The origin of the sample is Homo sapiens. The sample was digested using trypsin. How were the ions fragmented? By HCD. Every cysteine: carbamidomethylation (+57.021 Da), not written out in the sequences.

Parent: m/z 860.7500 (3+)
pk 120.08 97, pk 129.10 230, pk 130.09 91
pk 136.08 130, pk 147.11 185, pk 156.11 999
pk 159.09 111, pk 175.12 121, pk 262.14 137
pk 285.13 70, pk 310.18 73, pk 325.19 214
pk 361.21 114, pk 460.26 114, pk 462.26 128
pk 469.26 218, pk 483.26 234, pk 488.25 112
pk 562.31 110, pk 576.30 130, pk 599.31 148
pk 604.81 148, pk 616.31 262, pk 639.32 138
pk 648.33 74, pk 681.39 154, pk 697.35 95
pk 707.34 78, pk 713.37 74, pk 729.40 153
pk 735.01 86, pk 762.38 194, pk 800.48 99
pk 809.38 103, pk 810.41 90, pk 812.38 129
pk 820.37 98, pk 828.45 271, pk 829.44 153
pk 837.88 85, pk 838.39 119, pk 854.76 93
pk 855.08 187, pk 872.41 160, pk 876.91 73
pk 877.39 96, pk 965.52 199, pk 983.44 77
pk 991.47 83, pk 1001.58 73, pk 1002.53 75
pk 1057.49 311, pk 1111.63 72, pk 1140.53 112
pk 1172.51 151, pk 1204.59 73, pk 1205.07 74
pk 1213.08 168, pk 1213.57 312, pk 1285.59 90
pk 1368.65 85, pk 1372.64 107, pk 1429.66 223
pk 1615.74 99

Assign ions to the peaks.
- y21(2+) 13C, 1213.57
- y10, 1057.49
- b6, 828.45
- b7(2+), 483.26
- y1-H2O, 129.10
- y14, 1429.66
- b7, 965.52
- b12(2+), 762.38
- parent-NH3(3+), 855.08
- y1, 147.11
- y21(2+), 1213.08
- y8, 872.41
- b5, 681.39
- y11, 1172.51
- y5, 599.31
- b9(2+), 604.81
- b10-H2O(2+), 639.32
- y2, 262.14
- b8(2+), 576.30
- y4, 462.26
- y3, 361.21
- imm. W, 159.09
- y13, 1372.64
- y15, 1615.74
- imm. F, 120.08
- parent-H2O(3+), 854.76
- y1-NH3, 130.09
- y12, 1285.59
- b17(2+), 991.47
- y9-NH3, 983.44
- b10(2+), 648.33
- y21-NH3(2+), 1204.59
- y16(2+), 876.91
- int. FH, 285.13

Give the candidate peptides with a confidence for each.
1. [Acetyl]-LIQFHFHWGSLDGQGSEHTVDK (very high, 99%)

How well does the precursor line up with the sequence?
The deviation from the calculated m/z of 860.7471 is +3.4 ppm.

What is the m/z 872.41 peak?
The ion at m/z 872.41 is y8, corresponding to the last 8 residues (GSEHTVDK), charge 1+.

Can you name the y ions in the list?
y1, y2, y3, y4, y5, y8, y10, y11, y12, y13, y14, y15, y16 and y21.